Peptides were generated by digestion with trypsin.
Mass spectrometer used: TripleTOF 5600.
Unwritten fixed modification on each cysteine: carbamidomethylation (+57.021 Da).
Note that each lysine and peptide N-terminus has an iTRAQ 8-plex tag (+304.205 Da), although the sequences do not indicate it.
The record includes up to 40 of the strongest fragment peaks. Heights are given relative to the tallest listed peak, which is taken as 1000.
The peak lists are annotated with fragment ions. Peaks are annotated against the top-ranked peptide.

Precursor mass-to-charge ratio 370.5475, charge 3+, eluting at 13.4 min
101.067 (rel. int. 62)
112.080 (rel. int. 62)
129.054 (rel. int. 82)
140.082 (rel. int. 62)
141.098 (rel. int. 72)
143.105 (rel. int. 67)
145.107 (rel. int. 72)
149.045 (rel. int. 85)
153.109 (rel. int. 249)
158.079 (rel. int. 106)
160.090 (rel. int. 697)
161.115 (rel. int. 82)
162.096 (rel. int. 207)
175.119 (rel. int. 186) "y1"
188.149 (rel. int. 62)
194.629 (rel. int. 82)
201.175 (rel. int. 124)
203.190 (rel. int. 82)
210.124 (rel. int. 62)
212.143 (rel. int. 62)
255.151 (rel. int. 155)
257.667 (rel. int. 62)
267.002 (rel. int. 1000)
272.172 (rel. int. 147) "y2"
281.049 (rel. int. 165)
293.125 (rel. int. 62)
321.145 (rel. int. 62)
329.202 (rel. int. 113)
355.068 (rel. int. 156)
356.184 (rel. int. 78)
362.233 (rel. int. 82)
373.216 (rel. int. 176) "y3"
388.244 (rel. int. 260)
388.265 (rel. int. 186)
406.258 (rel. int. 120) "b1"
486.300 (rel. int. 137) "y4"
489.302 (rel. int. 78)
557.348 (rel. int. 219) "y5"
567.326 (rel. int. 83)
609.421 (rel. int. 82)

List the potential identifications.
TM[Oxidation]AITPR - 99%

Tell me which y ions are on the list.
y1, y2, y3, y4 and y5.

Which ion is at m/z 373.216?
For m/z 373.216, the assignment is y3: the last 3 residues (TPR), charge 1+.

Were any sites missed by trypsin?
Zero missed sites.

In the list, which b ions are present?
b1.